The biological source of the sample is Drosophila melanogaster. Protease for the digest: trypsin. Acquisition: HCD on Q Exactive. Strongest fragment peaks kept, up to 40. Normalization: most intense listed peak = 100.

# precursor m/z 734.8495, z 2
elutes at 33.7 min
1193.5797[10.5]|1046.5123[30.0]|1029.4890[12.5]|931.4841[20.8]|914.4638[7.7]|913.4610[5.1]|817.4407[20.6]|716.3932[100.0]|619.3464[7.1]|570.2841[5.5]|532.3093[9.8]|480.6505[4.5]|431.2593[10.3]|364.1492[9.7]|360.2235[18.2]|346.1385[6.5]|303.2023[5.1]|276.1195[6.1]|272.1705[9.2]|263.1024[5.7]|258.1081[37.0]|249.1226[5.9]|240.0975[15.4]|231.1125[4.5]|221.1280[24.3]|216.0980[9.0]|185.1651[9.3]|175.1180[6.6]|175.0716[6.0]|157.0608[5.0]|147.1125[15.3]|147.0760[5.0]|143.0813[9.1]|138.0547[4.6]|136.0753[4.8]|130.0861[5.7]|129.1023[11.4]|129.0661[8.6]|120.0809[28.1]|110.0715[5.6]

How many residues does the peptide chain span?
Its length is 15 residues.

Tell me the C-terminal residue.
Lysine, K.

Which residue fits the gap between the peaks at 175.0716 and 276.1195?
gap=101.0479; residue=threonine (T); residue mass=101.0477

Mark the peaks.
147.1125 y1 +K
303.2023 y3 +GV
360.2235 y4 +G
431.2593 y5 +A
532.3093 y6 +T
619.3464 y7 +S
716.3932 y8 +P
817.4407 y9 +T
931.4841 y10 +N
1046.5123 y11 +D
1193.5797 y12 +F
175.0716 b2 +SS
276.1195 b3 +T
129.1023 y1-H2O
130.0861 y1-NH3
914.4638 y10-NH3
1029.4890 y11-NH3
157.0608 b2-H2O
258.1081 b3-H2O
147.0760 a2
129.0661 int. AG
216.0980 int. NT
221.1280 int. TF-CO
231.1125 int. TF-H2O
249.1226 int. TF
263.1024 int. FD
346.1385 int. TFD-H2O
364.1492 int. TFD
120.0809 immonium F

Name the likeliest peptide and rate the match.
  SSTFDNTPSTAGGVK: 0.99